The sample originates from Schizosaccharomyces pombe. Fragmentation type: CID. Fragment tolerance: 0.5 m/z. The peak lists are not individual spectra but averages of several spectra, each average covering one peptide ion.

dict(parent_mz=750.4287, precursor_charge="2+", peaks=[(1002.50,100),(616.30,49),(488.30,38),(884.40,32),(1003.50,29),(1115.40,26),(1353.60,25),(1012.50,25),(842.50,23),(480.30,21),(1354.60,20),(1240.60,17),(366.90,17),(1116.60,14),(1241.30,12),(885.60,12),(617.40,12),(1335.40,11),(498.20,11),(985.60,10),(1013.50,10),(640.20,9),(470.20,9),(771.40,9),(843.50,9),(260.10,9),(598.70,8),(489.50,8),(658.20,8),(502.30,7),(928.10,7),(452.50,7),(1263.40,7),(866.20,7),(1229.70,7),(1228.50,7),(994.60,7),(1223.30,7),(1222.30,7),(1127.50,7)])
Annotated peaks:
ion	m/z
y2	260.10
a5 or y4-H2O	470.20
b5-H2O	480.30
y4	488.30
b5	498.20
y5	616.30
y5 M+1	617.40
b6-H2O	640.20
b6	658.20
b7	771.40
y7	842.50
y7 M+1	843.50
b8	884.40
b8 M+1	885.60
b9-H2O	994.60
y8	1002.50
y8 M+1	1003.50
b9	1012.50
b9 M+1	1013.50
b10	1127.50
b11	1240.60
b12	1353.60
b12 M+1	1354.60
Match: EAALLC[Carbamidomethyl]ILQDIIK
Estimated confidence: 0.99
Modifications: carbamidomethylation on C6
Formula: C67H118N16O20S
Share of listed intensity explained: 74%
Backbone bonds with an ion: 8 of 12
Species: Schizosaccharomyces pombe